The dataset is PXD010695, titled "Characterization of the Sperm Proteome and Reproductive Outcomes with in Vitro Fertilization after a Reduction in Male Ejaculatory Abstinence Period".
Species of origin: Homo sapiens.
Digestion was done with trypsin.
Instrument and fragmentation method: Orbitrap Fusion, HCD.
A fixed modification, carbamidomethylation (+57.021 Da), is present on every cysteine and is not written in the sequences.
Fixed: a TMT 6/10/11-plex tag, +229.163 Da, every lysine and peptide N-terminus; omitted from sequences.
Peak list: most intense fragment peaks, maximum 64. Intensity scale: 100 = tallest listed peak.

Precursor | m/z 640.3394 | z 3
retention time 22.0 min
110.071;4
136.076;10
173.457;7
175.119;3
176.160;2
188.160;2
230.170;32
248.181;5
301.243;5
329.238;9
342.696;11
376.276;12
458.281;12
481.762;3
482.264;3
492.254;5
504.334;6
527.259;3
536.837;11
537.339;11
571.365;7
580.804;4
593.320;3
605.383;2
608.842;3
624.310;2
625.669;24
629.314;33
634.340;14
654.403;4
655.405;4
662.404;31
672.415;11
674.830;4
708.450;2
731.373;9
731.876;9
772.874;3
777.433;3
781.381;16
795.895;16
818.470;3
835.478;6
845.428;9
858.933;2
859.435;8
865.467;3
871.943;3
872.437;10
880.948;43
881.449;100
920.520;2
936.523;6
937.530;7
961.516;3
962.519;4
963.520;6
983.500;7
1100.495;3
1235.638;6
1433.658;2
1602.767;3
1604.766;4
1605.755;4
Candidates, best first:
- VEITYTPSDGTQK + a sodium ion in place of a proton (+21.982 Da) (site open), probability 90%
Protein's organism: Homo sapiens
Peak identities:
Imm-Y: 136.076
whole tag: 230.170
a1: 301.243
b1: 329.238
y1: 376.276
b2: 458.281
y7²⁺: 492.254
y2: 504.334
b3: 571.365
y3: 605.383
y9²⁺: 624.310
prec-H2O³⁺: 634.340
b4-H2O: 654.403
y4: 662.404
b4: 672.415
y10²⁺: 674.830
y11²⁺: 731.373
y11²⁺ 13C: 731.876
y12²⁺: 795.895
b5: 835.478
b6: 936.523
b6 13C: 937.530
y7: 983.500